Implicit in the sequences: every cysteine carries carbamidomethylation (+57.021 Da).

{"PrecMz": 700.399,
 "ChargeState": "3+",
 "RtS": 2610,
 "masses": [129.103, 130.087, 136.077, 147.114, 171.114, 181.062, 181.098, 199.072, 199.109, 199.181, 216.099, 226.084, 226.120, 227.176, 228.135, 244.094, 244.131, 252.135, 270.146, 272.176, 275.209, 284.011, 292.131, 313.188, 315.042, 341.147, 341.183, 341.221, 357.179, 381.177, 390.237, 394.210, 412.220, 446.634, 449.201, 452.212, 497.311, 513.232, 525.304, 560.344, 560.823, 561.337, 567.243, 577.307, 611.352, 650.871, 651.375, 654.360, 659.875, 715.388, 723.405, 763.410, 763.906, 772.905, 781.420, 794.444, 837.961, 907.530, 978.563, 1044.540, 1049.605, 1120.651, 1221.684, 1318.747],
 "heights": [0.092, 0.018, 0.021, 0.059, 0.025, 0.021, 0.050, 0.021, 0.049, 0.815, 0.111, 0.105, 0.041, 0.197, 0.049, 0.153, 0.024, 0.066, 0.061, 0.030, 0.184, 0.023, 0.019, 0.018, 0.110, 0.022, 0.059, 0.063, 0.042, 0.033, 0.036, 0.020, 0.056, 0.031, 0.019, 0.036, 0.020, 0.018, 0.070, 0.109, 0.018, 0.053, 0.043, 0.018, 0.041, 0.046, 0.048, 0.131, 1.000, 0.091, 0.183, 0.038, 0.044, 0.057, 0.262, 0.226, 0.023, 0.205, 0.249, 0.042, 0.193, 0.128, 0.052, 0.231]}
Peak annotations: [(147.114, "y1"), (275.209, "y2"), (390.237, "y3"), (560.344, "y5"), (723.405, "y6"), (794.444, "y7"), (907.530, "y8"), (978.563, "y9"), (1049.605, "y10"), (525.304, "y10++"), (1120.651, "y11"), (560.823, "y11++"), (1221.684, "y12"), (611.352, "y12++"), (1318.747, "y13"), (659.875, "y13++"), (781.420, "y15++"), (837.961, "y16++"), (129.103, "y1-H2O"), (130.087, "y1-NH3"), (650.871, "y13-H2O++"), (715.388, "y14-H2O++"), (772.905, "y15-NH3++"), (171.114, "GL internal"), (181.098, "PT-H2O internal"), (199.109, "PT internal"), (199.181, "II-CO internal"), (216.099, "NE-CO internal"), (226.084, "NE-H2O internal"), (227.176, "II internal"), (228.135, "IN internal"), (244.094, "NE internal"), (244.131, "DK internal"), (252.135, "PTA-H2O internal"), (270.146, "PTA internal"), (292.131, "AYG internal"), (341.147, "NEP internal"), (341.183, "PTAA internal"), (341.221, "IIN internal"), (357.179, "INE internal"), (412.220, "PTAAA internal"), (136.077, "immonium Y"), (651.375, "y13-H2O++ isotope")]
Leading candidate: [Acetyl]-LRIINEPTAAAIAYGLDKK - 90%
Chemical formula: C95H159N25O28
Calculated mass: 2098.1786 Da
Share of listed intensity explained: 87%
Residues whose order the peaks leave open: L1-I3, N5-E6, G15-L16

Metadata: Sample origin: Homo sapiens. Dissociation method: HCD.